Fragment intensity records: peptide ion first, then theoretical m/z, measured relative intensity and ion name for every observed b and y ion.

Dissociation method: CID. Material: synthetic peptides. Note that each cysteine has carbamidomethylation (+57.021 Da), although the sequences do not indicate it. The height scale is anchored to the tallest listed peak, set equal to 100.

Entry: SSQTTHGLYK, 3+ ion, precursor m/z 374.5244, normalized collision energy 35
Mz 147.1128 Int 25 "y1" / Mz 175.0713 Int 53 "b2" / Mz 212.1337 Int 3 "y3^2" / Mz 303.1299 Int 10 "b3" / Mz 309.1739 Int 10 "y5^2"
Mz 310.1761 Int 15 "y2" / Mz 321.6457 Int 6 "b6^2" / Mz 350.1565 Int 4 "b7^2" / Mz 359.6978 Int 17 "y6^2" / Mz 404.1776 Int 4 "b4"
Mz 410.2216 Int 70 "y7^2" / Mz 423.2602 Int 7 "y3" / Mz 474.2509 Int 100 "y8^2" / Mz 480.2816 Int 12 "y4" / Mz 488.2302 Int 92 "b9^2"
Mz 505.2253 Int 14 "b5" / Mz 517.7669 Int 31 "y9^2" / Mz 617.3406 Int 4 "y5" / Mz 642.2842 Int 1 "b6" / Mz 699.3057 Int 1 "b7"
Mz 718.3882 Int 1 "y6" / Mz 812.3897 Int 1 "b8" / Mz 819.4359 Int 1 "y7"

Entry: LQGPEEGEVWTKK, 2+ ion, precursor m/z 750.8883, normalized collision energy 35
Mz 242.1499 Int 7 "b2" / Mz 275.2078 Int 5 "y2" / Mz 299.1714 Int 3 "b3" / Mz 376.2554 Int 7 "y3" / Mz 396.2242 Int 2 "b4"
Mz 525.2667 Int 4 "b5" / Mz 553.2798 Int 4 "y9^2" / Mz 562.3348 Int 26 "y4" / Mz 601.8062 Int 13 "y10^2" / Mz 630.3170 Int 100 "y11^2"
Mz 654.3093 Int 6 "b6" / Mz 661.4032 Int 17 "y5" / Mz 694.3463 Int 20 "y12^2" / Mz 711.3308 Int 10 "b7" / Mz 790.4457 Int 3 "y6"
Mz 840.3734 Int 3 "b8" / Mz 847.4672 Int 28 "y7" / Mz 939.4418 Int 9 "b9" / Mz 976.5098 Int 9 "y8" / Mz 1105.5524 Int 6 "y9"
Mz 1125.5211 Int 9 "b10" / Mz 1202.6052 Int 15 "y10" / Mz 1226.5688 Int 3 "b11" / Mz 1259.6266 Int 53 "y11" / Mz 1354.6637 Int 2 "b12"

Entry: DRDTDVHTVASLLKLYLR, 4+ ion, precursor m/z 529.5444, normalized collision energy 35
Mz 175.1190 Int 2 "y1" / Mz 194.0848 Int 1 "b3^2" / Mz 226.1368 Int 1 "y3^2" / Mz 269.1813 Int 1 "y6^3" / Mz 272.1353 Int 1 "b2"
Mz 280.4596 Int 1 "b7^3" / Mz 282.6788 Int 1 "y4^2" / Mz 288.2030 Int 3 "y2" / Mz 302.1221 Int 1 "b5^2" / Mz 306.8760 Int 1 "y7^3"
Mz 314.1422 Int 1 "b8^3" / Mz 335.8867 Int 1 "y8^3" / Mz 346.7263 Int 3 "y5^2" / Mz 347.1649 Int 1 "b9^3" / Mz 359.5657 Int 1 "y9^3"
Mz 387.1623 Int 3 "b3" / Mz 392.5885 Int 1 "y10^3" / Mz 403.2683 Int 2 "y6^2" / Mz 420.1858 Int 5 "b7^2" / Mz 426.2711 Int 1 "y11^3"
Mz 437.5493 Int 1 "b12^3" / Mz 451.2664 Int 12 "y3" / Mz 470.7096 Int 4 "b8^2" / Mz 471.9574 Int 19 "y12^3" / Mz 475.2440 Int 1 "b13^3"
Mz 488.2100 Int 4 "b4" / Mz 517.9424 Int 3 "b14^3" / Mz 520.2438 Int 100 "b9^2" / Mz 538.8450 Int 4 "y9^2" / Mz 543.3225 Int 2 "y14^3"
Mz 555.6370 Int 6 "b15^3" / Mz 555.7623 Int 6 "b10^2" / Mz 564.3504 Int 20 "y4" / Mz 577.0051 Int 10 "y15^3" / Mz 588.3792 Int 10 "y10^2"
Mz 599.2784 Int 7 "b11^2" / Mz 603.2369 Int 66 "b5" / Mz 609.9915 Int 2 "b16^3" / Mz 615.3474 Int 2 "y16^3" / Mz 638.9030 Int 42 "y11^2"
Mz 655.8204 Int 4 "b12^2" / Mz 667.3811 Int 2 "y17^3" / Mz 692.4454 Int 7 "y5" / Mz 702.3053 Int 9 "b6" / Mz 707.4324 Int 3 "y12^2"
Mz 712.3624 Int 5 "b13^2" / Mz 776.4099 Int 1 "b14^2" / Mz 805.5294 Int 2 "y6" / Mz 814.4802 Int 1 "y14^2" / Mz 832.9520 Int 1 "b15^2"
Mz 839.3642 Int 1 "b7" / Mz 914.4836 Int 1 "b16^2" / Mz 918.6135 Int 1 "y7" / Mz 922.5175 Int 1 "y16^2" / Mz 940.4119 Int 1 "b8"
Mz 971.0256 Int 1 "b17^2" / Mz 1005.6455 Int 1 "y8" / Mz 1039.4803 Int 1 "b9" / Mz 1076.6826 Int 1 "y9" / Mz 1110.5175 Int 1 "b10"
Mz 1175.7511 Int 1 "y10" / Mz 1197.5494 Int 1 "b11" / Mz 1276.7987 Int 1 "y11" / Mz 1310.6335 Int 1 "b12" / Mz 1423.7175 Int 1 "b13"

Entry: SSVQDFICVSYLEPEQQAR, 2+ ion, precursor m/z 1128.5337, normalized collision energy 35
Mz 374.2146 Int 1 "y3" / Mz 402.1983 Int 1 "b4" / Mz 502.2732 Int 4 "y4" / Mz 517.2253 Int 1 "b5" / Mz 567.2829 Int 1 "y9^2"
Mz 631.3158 Int 2 "y5" / Mz 660.3331 Int 1 "y11^2" / Mz 664.2937 Int 2 "b6" / Mz 728.3686 Int 100 "y6" / Mz 740.3484 Int 1 "y12^2"
Mz 777.3777 Int 6 "b7" / Mz 796.8905 Int 1 "y13^2" / Mz 857.4112 Int 47 "y7" / Mz 870.4247 Int 1 "y14^2" / Mz 937.4084 Int 3 "b8"
Mz 970.4952 Int 24 "y8" / Mz 991.9675 Int 2 "y16^2" / Mz 1036.4768 Int 11 "b9" / Mz 1041.5017 Int 1 "y17^2" / Mz 1085.0177 Int 1 "y18^2"
Mz 1133.5586 Int 1 "y9" / Mz 1220.5906 Int 44 "y10" / Mz 1286.5721 Int 3 "b11" / Mz 1319.6591 Int 8 "y11" / Mz 1399.6562 Int 11 "b12"
Mz 1479.6897 Int 28 "y12" / Mz 1528.6989 Int 25 "b13" / Mz 1592.7737 Int 5 "y13" / Mz 1625.7516 Int 1 "b14" / Mz 1739.8422 Int 2 "y14"
Mz 1754.7942 Int 1 "b15" / Mz 1854.8690 Int 2 "y15" / Mz 1882.8528 Int 1 "b16"

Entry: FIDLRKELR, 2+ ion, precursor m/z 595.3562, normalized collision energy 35
Mz 175.1190 Int 3 "y1" / Mz 261.1598 Int 1 "b2" / Mz 273.1739 Int 1 "y4^2" / Mz 288.2030 Int 46 "y2" / Mz 323.1896 Int 1 "b5^2"
Mz 351.2245 Int 2 "y5^2" / Mz 376.1867 Int 3 "b3" / Mz 387.2371 Int 1 "b6^2" / Mz 407.7665 Int 100 "y6^2" / Mz 417.2456 Int 2 "y3"
Mz 451.7584 Int 1 "b7^2" / Mz 465.2800 Int 5 "y7^2" / Mz 489.2708 Int 1 "b4" / Mz 508.3004 Int 1 "b8^2" / Mz 521.8220 Int 1 "y8^2"
Mz 545.3406 Int 9 "y4" / Mz 645.3719 Int 3 "b5" / Mz 701.4417 Int 1 "y5" / Mz 773.4669 Int 8 "b6" / Mz 814.5258 Int 1 "y6"
Mz 902.5094 Int 35 "b7" / Mz 929.5527 Int 1 "y7" / Mz 1015.5935 Int 7 "b8" / Mz 1042.6367 Int 5 "y8"

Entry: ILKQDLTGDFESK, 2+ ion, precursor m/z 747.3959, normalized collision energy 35
Mz 227.1754 Int 1 "b2" / Mz 234.1448 Int 7 "y2" / Mz 341.6558 Int 1 "y6^2" / Mz 355.2704 Int 3 "b3" / Mz 356.2236 Int 1 "b6^2"
Mz 363.1874 Int 2 "y3" / Mz 392.1796 Int 1 "y7^2" / Mz 435.2582 Int 1 "b8^2" / Mz 448.7216 Int 1 "y8^2" / Mz 483.3289 Int 13 "b4"
Mz 506.2351 Int 1 "y9^2" / Mz 510.2558 Int 23 "y4" / Mz 566.3058 Int 1 "b10^2" / Mz 570.2644 Int 1 "y10^2" / Mz 598.3559 Int 12 "b5"
Mz 634.3119 Int 100 "y11^2" / Mz 674.3432 Int 1 "b12^2" / Mz 682.3043 Int 23 "y6" / Mz 690.8539 Int 23 "y12^2" / Mz 711.4399 Int 10 "b6"
Mz 783.3519 Int 28 "y7" / Mz 812.4876 Int 7 "b7" / Mz 869.5091 Int 2 "b8" / Mz 896.4360 Int 25 "y8" / Mz 984.5360 Int 18 "b9"
Mz 1011.4630 Int 39 "y9" / Mz 1131.6045 Int 2 "b10" / Mz 1139.5215 Int 36 "y10" / Mz 1260.6471 Int 12 "b11" / Mz 1267.6165 Int 12 "y11"
Mz 1347.6791 Int 3 "b12" / Mz 1380.7006 Int 1 "y12"

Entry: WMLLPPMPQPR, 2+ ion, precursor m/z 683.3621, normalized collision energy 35
Mz 272.1717 Int 1 "y2" / Mz 318.1271 Int 7 "b2" / Mz 363.1918 Int 1 "y6^2" / Mz 400.2303 Int 1 "y3" / Mz 411.7182 Int 10 "y7^2"
Mz 431.2112 Int 22 "b3" / Mz 468.2602 Int 2 "y8^2" / Mz 497.2831 Int 3 "y4" / Mz 524.8022 Int 1 "y9^2" / Mz 544.2952 Int 33 "b4"
Mz 590.3225 Int 1 "y10^2" / Mz 628.3235 Int 2 "y5" / Mz 641.3480 Int 3 "b5" / Mz 725.3763 Int 2 "y6" / Mz 738.4008 Int 1 "b6"
Mz 822.4291 Int 100 "y7" / Mz 869.4412 Int 2 "b7" / Mz 935.5131 Int 6 "y8" / Mz 966.4940 Int 1 "b8" / Mz 1048.5972 Int 5 "y9"
Mz 1094.5526 Int 1 "b9" / Mz 1179.6377 Int 1 "y10" / Mz 1191.6053 Int 1 "b10"

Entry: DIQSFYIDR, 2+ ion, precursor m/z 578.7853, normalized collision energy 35
Mz 175.1190 Int 2 "y1" / Mz 229.1183 Int 20 "b2" / Mz 290.1459 Int 16 "y2" / Mz 357.1768 Int 24 "b3" / Mz 357.1845 Int 24 "y5^2"
Mz 403.2299 Int 22 "y3" / Mz 444.2089 Int 15 "b4" / Mz 464.7298 Int 100 "y7^2" / Mz 521.2719 Int 4 "y8^2" / Mz 566.2933 Int 79 "y4"
Mz 591.2773 Int 8 "b5" / Mz 713.3617 Int 26 "y5" / Mz 754.3406 Int 17 "b6" / Mz 800.3937 Int 84 "y6" / Mz 867.4247 Int 13 "b7"
Mz 928.4523 Int 53 "y7" / Mz 982.4517 Int 3 "b8"

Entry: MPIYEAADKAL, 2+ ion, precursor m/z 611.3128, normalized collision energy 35
Mz 203.1390 Int 5 "y2" / Mz 229.1005 Int 2 "b2" / Mz 259.1526 Int 1 "y5^2" / Mz 331.2340 Int 5 "y3" / Mz 342.1846 Int 27 "b3"
Mz 359.1925 Int 1 "y7^2" / Mz 440.7242 Int 1 "y8^2" / Mz 446.2609 Int 7 "y4" / Mz 497.2662 Int 4 "y9^2" / Mz 505.2479 Int 8 "b4"
Mz 510.2469 Int 10 "b9^2" / Mz 517.2980 Int 9 "y5" / Mz 545.7655 Int 100 "b10^2" / Mz 545.7926 Int 100 "y10^2" / Mz 588.3351 Int 25 "y6"
Mz 634.2905 Int 12 "b5" / Mz 705.3276 Int 9 "b6" / Mz 717.3777 Int 18 "y7" / Mz 776.3647 Int 11 "b7" / Mz 880.4411 Int 33 "y8"
Mz 891.3917 Int 19 "b8" / Mz 993.5251 Int 12 "y9" / Mz 1019.4866 Int 25 "b9" / Mz 1090.5238 Int 26 "b10" / Mz 1090.5779 Int 26 "y10"

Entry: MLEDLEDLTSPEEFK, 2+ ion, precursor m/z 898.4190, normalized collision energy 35
Mz 294.1812 Int 9 "y2" / Mz 374.1744 Int 4 "b3" / Mz 419.2031 Int 1 "y7^2" / Mz 423.2238 Int 8 "y3" / Mz 489.2014 Int 13 "b4"
Mz 533.2586 Int 1 "y9^2" / Mz 552.2664 Int 2 "y4" / Mz 602.2854 Int 28 "b5" / Mz 649.3192 Int 100 "y5" / Mz 654.3219 Int 4 "y11^2"
Mz 731.3280 Int 44 "b6" / Mz 736.3512 Int 18 "y6" / Mz 832.8987 Int 8 "y14^2" / Mz 837.3989 Int 19 "y7" / Mz 846.3550 Int 43 "b7"
Mz 950.4829 Int 10 "y8" / Mz 959.4390 Int 9 "b8" / Mz 1060.4867 Int 10 "b9" / Mz 1065.5099 Int 23 "y9" / Mz 1147.5187 Int 20 "b10"
Mz 1194.5525 Int 23 "y10" / Mz 1307.6366 Int 6 "y11" / Mz 1373.6141 Int 3 "b12" / Mz 1422.6635 Int 8 "y12" / Mz 1502.6567 Int 5 "b13"
Mz 1551.7061 Int 2 "y13" / Mz 1649.7251 Int 6 "b14" / Mz 1664.7902 Int 1 "y14"

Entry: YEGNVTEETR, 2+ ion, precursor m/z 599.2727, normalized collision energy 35
Mz 175.1190 Int 1 "y1" / Mz 276.1666 Int 10 "y2" / Mz 293.1132 Int 29 "b2" / Mz 318.1534 Int 1 "y5^2" / Mz 350.1347 Int 4 "b3"
Mz 367.6876 Int 1 "y6^2" / Mz 405.2092 Int 10 "y3" / Mz 424.7090 Int 1 "y7^2" / Mz 453.2198 Int 1 "y8^2" / Mz 464.1776 Int 7 "b4"
Mz 534.2518 Int 17 "y4" / Mz 563.2460 Int 22 "b5" / Mz 635.2995 Int 91 "y5" / Mz 664.2937 Int 3 "b6" / Mz 734.3679 Int 21 "y6"
Mz 793.3363 Int 2 "b7" / Mz 848.4108 Int 7 "y7" / Mz 905.4323 Int 100 "y8" / Mz 922.3788 Int 4 "b8" / Mz 1023.4266 Int 1 "b9"
Mz 1034.4749 Int 4 "y9"